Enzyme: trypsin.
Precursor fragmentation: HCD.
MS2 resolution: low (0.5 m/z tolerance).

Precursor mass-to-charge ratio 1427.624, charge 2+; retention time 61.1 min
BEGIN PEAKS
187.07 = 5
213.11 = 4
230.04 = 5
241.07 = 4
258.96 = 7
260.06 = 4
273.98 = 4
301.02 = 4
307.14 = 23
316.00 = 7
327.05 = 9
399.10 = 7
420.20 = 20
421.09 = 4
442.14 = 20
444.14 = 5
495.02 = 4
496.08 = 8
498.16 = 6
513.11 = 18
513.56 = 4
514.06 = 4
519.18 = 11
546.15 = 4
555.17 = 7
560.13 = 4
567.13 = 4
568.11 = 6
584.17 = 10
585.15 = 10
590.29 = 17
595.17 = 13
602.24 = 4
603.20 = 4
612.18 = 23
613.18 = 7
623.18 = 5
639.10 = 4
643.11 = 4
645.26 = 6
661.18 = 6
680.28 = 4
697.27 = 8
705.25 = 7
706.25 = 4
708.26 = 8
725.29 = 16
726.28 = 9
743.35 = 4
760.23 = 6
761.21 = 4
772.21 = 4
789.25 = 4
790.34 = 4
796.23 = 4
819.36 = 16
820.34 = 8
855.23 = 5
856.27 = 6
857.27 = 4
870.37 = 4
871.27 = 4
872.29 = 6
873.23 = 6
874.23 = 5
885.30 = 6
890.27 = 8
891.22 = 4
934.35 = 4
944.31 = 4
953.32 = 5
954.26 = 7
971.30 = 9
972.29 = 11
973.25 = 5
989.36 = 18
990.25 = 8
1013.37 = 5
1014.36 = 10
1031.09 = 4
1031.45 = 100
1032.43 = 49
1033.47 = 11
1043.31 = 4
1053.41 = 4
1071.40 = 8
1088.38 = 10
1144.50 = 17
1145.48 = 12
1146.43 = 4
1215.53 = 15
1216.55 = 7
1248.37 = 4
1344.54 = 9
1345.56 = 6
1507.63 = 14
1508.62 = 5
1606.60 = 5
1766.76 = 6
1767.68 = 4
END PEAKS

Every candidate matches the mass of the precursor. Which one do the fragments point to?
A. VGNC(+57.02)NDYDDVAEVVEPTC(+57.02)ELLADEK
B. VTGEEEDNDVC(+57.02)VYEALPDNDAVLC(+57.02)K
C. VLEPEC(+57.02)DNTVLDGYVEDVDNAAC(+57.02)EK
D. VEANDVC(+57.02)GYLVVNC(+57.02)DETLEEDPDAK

B (VTGEEEDNDVC(+57.02)VYEALPDNDAVLC(+57.02)K). Matched fragment ions of the b and y series: 1 for A, 20 for B, 2 for C and 2 for D.

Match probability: 99%
Annotated peaks: a(3) (230.04), y(2) (307.14), y(3) (420.20), y(3) M+1 (421.09), b(5)-H2O (498.16), y(4) (519.18), y(5) (590.29), b(6) (645.26), y(6) (705.25), y(6) M+1 (706.25), b(7) (760.23), y(7) (819.36), y(7) M+1 (820.34), b(8)-H2O (856.27), y(8) (934.35), b(9)-H2O (971.30), b(9)-NH3 (972.29), b(9)-NH3 M+1 (973.25), b(9) (989.36), b(9) M+1 (990.25), y(9)-H2O (1013.37), y(9)-NH3 (1014.36), y(9) (1031.45), y(9) M+1 (1032.43), b(10)-NH3 (1071.40), b(10) (1088.38), y(10) (1144.50), y(10) M+1 (1145.48), y(11) (1215.53), y(11) M+1 (1216.55), b(11) (1248.37), y(12) (1344.54), y(12) M+1 (1345.56), y(13) (1507.63), y(13) M+1 (1508.62), y(15) (1766.76), y(15) M+1 (1767.68)